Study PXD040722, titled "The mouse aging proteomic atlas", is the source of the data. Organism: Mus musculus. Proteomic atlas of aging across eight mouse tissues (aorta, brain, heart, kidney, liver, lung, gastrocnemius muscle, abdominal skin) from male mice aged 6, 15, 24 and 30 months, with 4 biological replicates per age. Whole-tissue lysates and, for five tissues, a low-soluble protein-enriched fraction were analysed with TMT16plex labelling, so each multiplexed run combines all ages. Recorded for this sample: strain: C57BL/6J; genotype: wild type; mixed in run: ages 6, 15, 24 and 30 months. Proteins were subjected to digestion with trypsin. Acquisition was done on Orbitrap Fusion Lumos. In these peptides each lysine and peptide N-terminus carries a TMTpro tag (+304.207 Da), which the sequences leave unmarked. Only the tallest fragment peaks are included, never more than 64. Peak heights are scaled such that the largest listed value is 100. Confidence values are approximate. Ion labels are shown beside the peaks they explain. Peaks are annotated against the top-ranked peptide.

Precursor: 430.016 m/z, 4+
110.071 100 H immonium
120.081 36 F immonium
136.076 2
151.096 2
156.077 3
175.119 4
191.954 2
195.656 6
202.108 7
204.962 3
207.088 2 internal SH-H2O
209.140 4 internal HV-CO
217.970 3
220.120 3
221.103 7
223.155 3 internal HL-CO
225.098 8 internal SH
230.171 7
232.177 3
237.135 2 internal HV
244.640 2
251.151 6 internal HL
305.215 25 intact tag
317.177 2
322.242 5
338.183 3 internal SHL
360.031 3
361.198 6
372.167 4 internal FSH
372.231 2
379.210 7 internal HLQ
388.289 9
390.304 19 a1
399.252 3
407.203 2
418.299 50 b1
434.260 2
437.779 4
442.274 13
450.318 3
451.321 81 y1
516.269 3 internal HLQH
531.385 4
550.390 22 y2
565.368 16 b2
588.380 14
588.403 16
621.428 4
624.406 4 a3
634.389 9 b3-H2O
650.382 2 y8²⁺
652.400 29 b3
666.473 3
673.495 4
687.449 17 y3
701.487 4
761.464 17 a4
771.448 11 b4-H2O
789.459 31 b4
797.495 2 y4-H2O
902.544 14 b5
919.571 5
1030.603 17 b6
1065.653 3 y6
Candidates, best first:
#1 IFSHLQHVK (near certain, 99%)
Formula: C68[13C]14H131N17[15N]4O18 | Cleavages seen: 8 of 8 | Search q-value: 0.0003 | Precursor neutral mass: 1716.035 Da | Residues the ladder does not order: none